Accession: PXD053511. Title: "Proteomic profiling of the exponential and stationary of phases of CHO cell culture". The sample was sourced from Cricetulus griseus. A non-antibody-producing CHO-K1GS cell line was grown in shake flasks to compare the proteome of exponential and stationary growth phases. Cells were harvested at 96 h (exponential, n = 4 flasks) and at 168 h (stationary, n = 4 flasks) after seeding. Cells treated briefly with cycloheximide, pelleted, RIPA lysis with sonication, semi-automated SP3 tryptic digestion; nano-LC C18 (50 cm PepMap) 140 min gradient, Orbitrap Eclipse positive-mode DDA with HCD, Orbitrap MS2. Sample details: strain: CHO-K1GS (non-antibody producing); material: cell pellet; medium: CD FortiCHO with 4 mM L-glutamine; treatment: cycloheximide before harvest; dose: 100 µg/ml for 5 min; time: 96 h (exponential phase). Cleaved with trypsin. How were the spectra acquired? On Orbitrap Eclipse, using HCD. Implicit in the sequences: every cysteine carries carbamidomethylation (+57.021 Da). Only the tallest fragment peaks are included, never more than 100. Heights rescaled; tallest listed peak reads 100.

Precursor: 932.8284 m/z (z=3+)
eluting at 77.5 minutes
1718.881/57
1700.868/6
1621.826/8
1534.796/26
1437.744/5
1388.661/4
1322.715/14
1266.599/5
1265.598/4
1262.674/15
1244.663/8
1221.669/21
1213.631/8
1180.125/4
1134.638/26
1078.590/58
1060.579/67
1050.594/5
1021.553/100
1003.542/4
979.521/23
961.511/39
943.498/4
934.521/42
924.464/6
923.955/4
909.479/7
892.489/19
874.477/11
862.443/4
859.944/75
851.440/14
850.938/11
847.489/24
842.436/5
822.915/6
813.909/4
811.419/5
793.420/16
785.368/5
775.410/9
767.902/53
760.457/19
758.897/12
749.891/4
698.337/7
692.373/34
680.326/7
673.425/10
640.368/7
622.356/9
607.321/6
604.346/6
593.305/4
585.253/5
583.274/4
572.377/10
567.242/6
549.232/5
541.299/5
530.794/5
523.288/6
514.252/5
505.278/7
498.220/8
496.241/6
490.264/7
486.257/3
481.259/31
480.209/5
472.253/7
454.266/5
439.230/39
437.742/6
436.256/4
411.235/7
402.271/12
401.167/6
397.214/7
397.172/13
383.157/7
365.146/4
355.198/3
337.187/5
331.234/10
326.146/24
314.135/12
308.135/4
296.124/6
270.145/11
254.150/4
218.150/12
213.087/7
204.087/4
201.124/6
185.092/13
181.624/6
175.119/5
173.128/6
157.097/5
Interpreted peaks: y2 +AK = 218.150, y3 +L = 331.234, y4 +A = 402.271, y6 +GL = 572.377, y7 +T = 673.425, y8 +S = 760.457, y9 +S = 847.489, y10 +S = 934.521, y11 +S = 1021.553, y12 +L = 1134.638, y13 +S = 1221.669, y14 +T = 1322.715, y15 +D = 1437.744, y16 +P = 1534.796, y16(2+) = 767.902, y17 +S = 1621.826, y17(2+) = 811.419, y18 +P = 1718.881, y18(2+) = 859.944, y19(2+) +V = 909.479, b3 +TSH = 326.146, b4 +L = 439.230, b6 +PG = 593.305, b7 +V = 692.373, b8 +T = 793.420, b8(2+) = 397.214, b9 +V = 892.489, b10 +S = 979.521, b10(2+) = 490.264, b11 +V = 1078.590, b13 +PS = 1262.674, y2-NH3 = 201.124, y11-H2O = 1003.542, y16-H2O(2+) = 758.897, y18-H2O = 1700.868, y18-H2O(2+) = 850.938, b3-H2O = 308.135, b8-H2O = 775.410, b9-H2O = 874.477, b9-H2O(2+) = 437.742, b10-H2O = 961.511, b10-H2O(2+) = 481.259, b11-H2O = 1060.579, b11-H2O(2+) = 530.794, b13-H2O = 1244.663, b17-H2O(2+) = 822.915, a4 = 411.235, a11 = 1050.594, int GV = 157.097, int PS = 185.092, int PD = 213.087, int PGV = 254.150, int PDT-H2O = 296.124, int PDT = 314.135, int PGVT = 355.198, int PSPD = 397.172, int SPDT = 401.167, int PGVTV = 454.266, int PSPDT = 498.220, int PDTSL = 514.252, int PGVTVS = 541.299, int PSPDTS = 585.253, y18-H2O(2+) iso1 = 851.440
Ranked matches:
- TSHLPGVTVSVPSPDTSLSSSSTGLALAK (99%)
Precursor mass error: +2.9 ppm; Intensity explained: 85%; Bonds covered: 23 of 28; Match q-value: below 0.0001; Protein match: Mitochondrial antiviral-signaling protein (Mavs, A0A9J7G5L5); Protein positions: 228-256